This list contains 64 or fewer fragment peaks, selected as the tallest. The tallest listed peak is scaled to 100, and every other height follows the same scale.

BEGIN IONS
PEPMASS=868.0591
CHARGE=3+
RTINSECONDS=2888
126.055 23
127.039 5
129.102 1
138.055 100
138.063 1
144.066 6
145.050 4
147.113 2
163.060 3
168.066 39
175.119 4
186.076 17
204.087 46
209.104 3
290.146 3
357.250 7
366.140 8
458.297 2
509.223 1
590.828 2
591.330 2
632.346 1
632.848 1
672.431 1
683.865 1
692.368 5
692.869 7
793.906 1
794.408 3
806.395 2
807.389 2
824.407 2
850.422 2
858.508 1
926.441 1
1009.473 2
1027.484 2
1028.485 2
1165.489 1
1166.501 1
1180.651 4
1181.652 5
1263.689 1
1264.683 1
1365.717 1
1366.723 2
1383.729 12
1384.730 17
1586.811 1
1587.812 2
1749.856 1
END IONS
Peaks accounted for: {"129.102": "y1-H2O", "138.055": "oxonium HexNAc fragment", "144.066": "oxonium HexNAc fragment", "147.113": "y1", "168.066": "oxonium HexNAc-2H2O", "186.076": "oxonium HexNAc-H2O", "204.087": "oxonium HexNAc", "209.104": "b2", "357.250": "y3", "366.140": "oxonium HexHexNAc", "458.297": "y4", "509.223": "b4", "590.828": "Y0^2", "591.330": "Y0^2 iso1", "672.431": "y6", "692.368": "Y1^2", "692.869": "Y1^2 iso1", "793.906": "Y2^2", "794.408": "Y2^2 iso1", "806.395": "b7-H2O", "824.407": "b7", "858.508": "y7", "1180.651": "Y0", "1181.652": "Y0 iso1", "1383.729": "Y1", "1384.730": "Y1 iso1", "1586.811": "Y2", "1587.812": "Y2 iso1"}
Leading candidate: HAN[Glycan:HexNAc3Hex5]WTLTPLK isolated at M+2
Probability correct: 0.90
Calculated monoisotopic mass: 2599.1423 Da | Bonds covered: 6 of 9 | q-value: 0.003 | Observed mass: 2601.155 Da (M+2 peak)

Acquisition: The proteins underwent trypsin digestion. MS/MS on Q Exactive, fragmentation by HCD.